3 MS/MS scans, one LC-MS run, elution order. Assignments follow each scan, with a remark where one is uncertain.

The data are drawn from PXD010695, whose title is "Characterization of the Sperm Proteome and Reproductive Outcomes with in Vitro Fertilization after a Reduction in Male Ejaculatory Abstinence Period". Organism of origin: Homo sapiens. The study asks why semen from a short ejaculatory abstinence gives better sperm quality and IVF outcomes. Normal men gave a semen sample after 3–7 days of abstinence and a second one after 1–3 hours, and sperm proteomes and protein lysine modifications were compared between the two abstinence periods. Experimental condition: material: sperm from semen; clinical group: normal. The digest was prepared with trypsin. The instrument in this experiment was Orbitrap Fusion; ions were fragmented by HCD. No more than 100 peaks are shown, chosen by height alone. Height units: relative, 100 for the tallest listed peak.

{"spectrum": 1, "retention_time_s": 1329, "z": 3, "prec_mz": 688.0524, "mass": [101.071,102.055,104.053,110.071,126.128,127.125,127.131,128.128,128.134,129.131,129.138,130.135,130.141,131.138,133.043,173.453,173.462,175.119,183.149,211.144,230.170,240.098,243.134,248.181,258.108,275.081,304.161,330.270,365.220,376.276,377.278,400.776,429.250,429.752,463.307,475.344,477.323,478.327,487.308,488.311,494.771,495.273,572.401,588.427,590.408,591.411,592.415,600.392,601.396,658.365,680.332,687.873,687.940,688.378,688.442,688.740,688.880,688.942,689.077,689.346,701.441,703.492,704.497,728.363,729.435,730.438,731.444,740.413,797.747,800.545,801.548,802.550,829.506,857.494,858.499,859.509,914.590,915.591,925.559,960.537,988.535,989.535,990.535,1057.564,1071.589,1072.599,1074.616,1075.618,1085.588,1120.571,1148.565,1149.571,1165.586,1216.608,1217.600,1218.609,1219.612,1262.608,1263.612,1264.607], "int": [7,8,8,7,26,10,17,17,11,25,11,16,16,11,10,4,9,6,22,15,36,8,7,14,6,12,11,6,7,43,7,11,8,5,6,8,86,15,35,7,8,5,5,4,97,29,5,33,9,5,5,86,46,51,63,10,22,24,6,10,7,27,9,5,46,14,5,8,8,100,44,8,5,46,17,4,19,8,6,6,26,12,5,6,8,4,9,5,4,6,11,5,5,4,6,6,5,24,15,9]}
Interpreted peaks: y1 +K[TMT6plex] (376.28), y2 +T (477.32), y3 +I (590.41), y4 +I (703.49), y5 +P (800.55), y5^2+ (400.78), y6 +N (914.59), y7 +C[Carbamidomethyl] (1074.62), b2 +K[TMT6plex]E (487.31), b3 +L (600.39), b4 +E (729.44), b4^2+ (365.22), b5 +Q (857.49), b5^2+ (429.25), b6 +M (988.54), b6^2+ (494.77), b7 +C[Carbamidomethyl] (1148.57), b8 +N (1262.61), b9^2+ +P (680.33), b10-17^2+ (728.36), a1 (330.27), a3 (572.40), a4 (701.44), a6 (960.54), a7 (1120.57), internal PI-28 (183.15), internal PI (211.14), internal EQ-18 (240.10), internal EL (243.13), internal EQ (258.11), internal C[Carbamidomethyl]N (275.08), imm Q (101.07), imm E (102.06), imm M (104.05), imm C(cam) (133.04), tag ion (230.17), reporter (126.13), reporter (127.13), reporter (127.13), reporter (128.13), reporter (128.13), reporter (129.13), reporter (129.14), reporter (130.14), reporter (130.14), reporter (131.14), y1 iso1 (377.28), b5^2+ iso1 (429.75), y2 iso1 (478.33), b2 iso1 (488.31), b6^2+ iso1 (495.27), y3 iso1 (591.41), y3 iso2 (592.42), b3 iso1 (601.40), y4 iso1 (704.50), b4 iso1 (730.44), b4 iso2 (731.44), y5 iso1 (801.55), y5 iso2 (802.55), b5 iso1 (858.50), b5 iso2 (859.51), y6 iso1 (915.59), b6 iso1 (989.54), b6 iso2 (990.54), y7 iso1 (1075.62), b7 iso1 (1149.57), b8 iso1 (1263.61), b8 iso2 (1264.61)
Proposed peptide: K[TMT6plex]ELEQMC[Carbamidomethyl]NPIITK[TMT6plex] (confident)
Modifications: a TMT 6/10/11-plex tag on K1, carbamidomethylation on C7 and a TMT 6/10/11-plex tag on K13
Calculated monoisotopic mass: 2061.1368 Da
Matched intensity: 72%
Order not shown by the fragments: K1-E2

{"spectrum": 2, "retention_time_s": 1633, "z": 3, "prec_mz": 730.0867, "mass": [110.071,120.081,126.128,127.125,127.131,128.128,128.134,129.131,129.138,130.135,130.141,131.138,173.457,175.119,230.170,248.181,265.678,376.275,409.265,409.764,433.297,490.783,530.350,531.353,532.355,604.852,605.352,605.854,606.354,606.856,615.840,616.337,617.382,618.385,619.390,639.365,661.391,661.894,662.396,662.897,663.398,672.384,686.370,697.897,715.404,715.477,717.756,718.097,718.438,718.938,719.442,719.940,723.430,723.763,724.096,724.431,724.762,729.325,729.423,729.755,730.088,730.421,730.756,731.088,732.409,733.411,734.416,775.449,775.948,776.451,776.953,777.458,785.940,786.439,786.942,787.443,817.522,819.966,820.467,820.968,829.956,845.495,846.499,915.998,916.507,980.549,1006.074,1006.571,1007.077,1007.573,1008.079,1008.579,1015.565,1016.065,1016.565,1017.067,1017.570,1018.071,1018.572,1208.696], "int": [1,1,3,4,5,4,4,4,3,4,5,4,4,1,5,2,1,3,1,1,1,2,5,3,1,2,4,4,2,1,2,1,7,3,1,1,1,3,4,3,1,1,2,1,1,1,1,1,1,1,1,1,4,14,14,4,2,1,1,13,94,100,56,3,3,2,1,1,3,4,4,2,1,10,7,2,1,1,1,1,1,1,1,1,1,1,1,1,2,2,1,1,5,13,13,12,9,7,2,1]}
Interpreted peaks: none made
Proposed peptide: no peptide assigned

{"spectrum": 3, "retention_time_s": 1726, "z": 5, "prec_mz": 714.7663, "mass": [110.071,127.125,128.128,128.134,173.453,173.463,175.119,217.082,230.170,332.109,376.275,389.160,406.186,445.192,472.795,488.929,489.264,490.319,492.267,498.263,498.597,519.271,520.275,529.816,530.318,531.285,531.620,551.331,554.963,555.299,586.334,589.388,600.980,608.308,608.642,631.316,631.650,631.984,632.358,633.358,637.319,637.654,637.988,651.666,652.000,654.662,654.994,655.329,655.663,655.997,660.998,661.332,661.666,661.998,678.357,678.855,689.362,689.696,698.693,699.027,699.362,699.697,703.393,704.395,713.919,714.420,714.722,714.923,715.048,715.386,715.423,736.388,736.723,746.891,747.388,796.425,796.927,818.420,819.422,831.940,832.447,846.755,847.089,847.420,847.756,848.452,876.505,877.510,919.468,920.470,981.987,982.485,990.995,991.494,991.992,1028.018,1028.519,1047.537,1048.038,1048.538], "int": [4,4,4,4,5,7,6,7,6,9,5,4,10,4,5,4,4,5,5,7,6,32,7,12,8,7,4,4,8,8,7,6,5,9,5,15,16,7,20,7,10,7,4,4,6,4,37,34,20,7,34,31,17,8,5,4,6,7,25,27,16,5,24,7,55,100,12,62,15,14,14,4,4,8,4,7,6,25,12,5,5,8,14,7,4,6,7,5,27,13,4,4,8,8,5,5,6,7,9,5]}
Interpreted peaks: y1 +R (175.12), y3 +C[Carbamidomethyl]A (406.19), y4 +I (519.27), y5 +I (632.36), y6 +A (703.39), y7 +D (818.42), y8 +T (919.47), b4^2+ (472.80), b5^2+ +N (529.82), b7^2+ +HC[Carbamidomethyl] (678.36), b8^2+ +H (746.89), b8^3+ (498.26), b9^2+ +V (796.43), b9^3+ (531.29), b10^2+ +A (831.94), b10^3+ (554.96), b11^3+ +C[Carbamidomethyl] (608.31), b12^3+ +S (637.32), b13^2+ +A (991.00), b13^3+ (661.00), b14^2+ +L (1047.54), b14^3+ (698.69), b15^3+ +I (736.39), b18^3+ +TDD (846.76), y3-17 (389.16), b13-18^2+ (981.99), internal TD (217.08), internal TDD (332.11), internal ITDD (445.19), imm H (110.07), tag ion (230.17), reporter (127.13), reporter (128.13), reporter (128.13), b8^3+ iso1 (498.60), y4 iso1 (520.28), b5^2+ iso1 (530.32), b9^3+ iso1 (531.62), b10^3+ iso1 (555.30), b11^3+ iso1 (608.64), y5 iso1 (633.36), b12^3+ iso1 (637.65), b12^3+ iso2 (637.99), b13^3+ iso1 (661.33), b13^3+ iso2 (661.67), b13^3+ iso3 (662.00), b7^2+ iso1 (678.86), b14^3+ iso1 (699.03), b14^3+ iso2 (699.36), b14^3+ iso3 (699.70), y6 iso1 (704.40), b15^3+ iso1 (736.72), b8^2+ iso1 (747.39), b9^2+ iso1 (796.93), y7 iso1 (819.42), b10^2+ iso1 (832.45), b18^3+ iso1 (847.09), b18^3+ iso2 (847.42), b18^3+ iso3 (847.76), y8 iso1 (920.47), b13-18^2+ iso1 (982.49), b13^2+ iso1 (991.49), b13^2+ iso2 (991.99), b14^2+ iso1 (1048.04), b14^2+ iso2 (1048.54)
Proposed peptide: [TMT6plex]-LK[TMT6plex]EN[Deamidated]NHC[Carbamidomethyl]HVAC[Carbamidomethyl]SALITDDLTDAIIC[Carbamidomethyl]AR (probable) or [TMT6plex]-LK[TMT6plex]ENN[Deamidated]HC[Carbamidomethyl]HVAC[Carbamidomethyl]SALITDDLTDAIIC[Carbamidomethyl]AR (unlikely)
Localization is not certain.
Modifications: a TMT 6/10/11-plex tag on the N-terminus, a TMT 6/10/11-plex tag on K2, deamidation on N4, carbamidomethylation on C7, carbamidomethylation on C11 and carbamidomethylation on C25
Calculated monoisotopic mass: 3568.7842 Da
Matched intensity: 55%
Order not shown by the fragments: L1-N4, H6-C7, T16-D18, C25-A26